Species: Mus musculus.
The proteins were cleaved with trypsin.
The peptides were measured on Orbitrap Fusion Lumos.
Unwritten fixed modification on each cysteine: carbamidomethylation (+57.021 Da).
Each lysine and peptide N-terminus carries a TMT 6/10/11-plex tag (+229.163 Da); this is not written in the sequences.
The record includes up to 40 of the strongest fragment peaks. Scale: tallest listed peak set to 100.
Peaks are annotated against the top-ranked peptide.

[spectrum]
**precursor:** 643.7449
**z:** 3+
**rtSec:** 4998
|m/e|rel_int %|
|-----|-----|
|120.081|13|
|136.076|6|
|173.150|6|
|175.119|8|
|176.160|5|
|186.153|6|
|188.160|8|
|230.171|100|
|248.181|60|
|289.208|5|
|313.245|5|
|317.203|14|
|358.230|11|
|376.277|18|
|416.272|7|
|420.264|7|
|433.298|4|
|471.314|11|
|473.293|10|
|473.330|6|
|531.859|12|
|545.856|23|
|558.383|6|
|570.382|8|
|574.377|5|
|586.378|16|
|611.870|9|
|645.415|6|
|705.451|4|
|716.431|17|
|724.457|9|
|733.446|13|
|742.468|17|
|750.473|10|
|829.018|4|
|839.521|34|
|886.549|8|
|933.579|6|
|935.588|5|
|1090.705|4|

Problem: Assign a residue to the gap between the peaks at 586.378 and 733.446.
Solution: The distance between the peaks is 147.068, which fits the residue mass of phenylalanine (F), 147.068.

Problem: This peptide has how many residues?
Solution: Peptide length = 12 residues.

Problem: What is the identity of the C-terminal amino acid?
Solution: It is proline (P).

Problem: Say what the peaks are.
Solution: 230.171 (intact tag); 839.521 (y_6); 545.856 (b_6++); 742.468 (y_5); 586.378 (b_4); 317.203 (b_1); 733.446 (b_5); 120.081 (F immonium); 473.293 (b_3); 724.457 (y_5-H2O); 416.272 (b_2); 420.264 (y_6++); 645.415 (y_4); 558.383 (a_4); 473.330 (y_2); 574.377 (y_3); 289.208 (a_1); 1090.705 (b_6); 705.451 (a_5)

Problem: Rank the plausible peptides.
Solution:
#1 SVGLFKPPATKP (0.99)

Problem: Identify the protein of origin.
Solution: Protein FAM210B, mitochondrial (Fam210b, Q9D8B6), residues 179 to 190.

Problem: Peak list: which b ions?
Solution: b1, b2, b3, b4, b5 and b6.